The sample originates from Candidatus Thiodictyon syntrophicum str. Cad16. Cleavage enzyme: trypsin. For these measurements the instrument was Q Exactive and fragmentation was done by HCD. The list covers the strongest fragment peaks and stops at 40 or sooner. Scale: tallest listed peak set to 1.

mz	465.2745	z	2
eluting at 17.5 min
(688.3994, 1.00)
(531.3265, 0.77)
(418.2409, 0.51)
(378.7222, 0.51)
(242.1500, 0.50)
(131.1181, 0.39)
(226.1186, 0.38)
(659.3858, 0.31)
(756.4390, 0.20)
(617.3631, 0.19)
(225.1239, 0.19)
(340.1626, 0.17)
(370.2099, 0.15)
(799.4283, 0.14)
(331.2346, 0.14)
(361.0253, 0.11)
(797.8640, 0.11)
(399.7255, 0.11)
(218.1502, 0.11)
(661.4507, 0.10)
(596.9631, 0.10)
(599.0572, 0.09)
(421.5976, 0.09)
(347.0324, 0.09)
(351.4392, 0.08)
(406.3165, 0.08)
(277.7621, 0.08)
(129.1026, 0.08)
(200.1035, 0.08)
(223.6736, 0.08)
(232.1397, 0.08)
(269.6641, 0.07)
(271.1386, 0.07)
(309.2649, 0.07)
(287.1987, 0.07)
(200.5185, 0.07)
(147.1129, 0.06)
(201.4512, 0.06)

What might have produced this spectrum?
LQAAQSIAK
Probability correct: 0.99
Close rivals: -

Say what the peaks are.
{"y_1": 147.1129, "y_2": 218.1502, "y_3": 331.2346, "y_6": 617.3631, "y_7": 688.3994, "b_2": 242.1500, "y_1-H2O": 129.1026, "y_8-NH3": 799.4283, "y_8-H2O++": 399.7255, "b_2-NH3": 225.1239, "int. QAA": 271.1386}
Further peaks fit a co-eluting peptide: GDPQLAATR [z=2] - y_4 418.2409, y_5 531.3265, y_6 659.3858, y_7 756.4390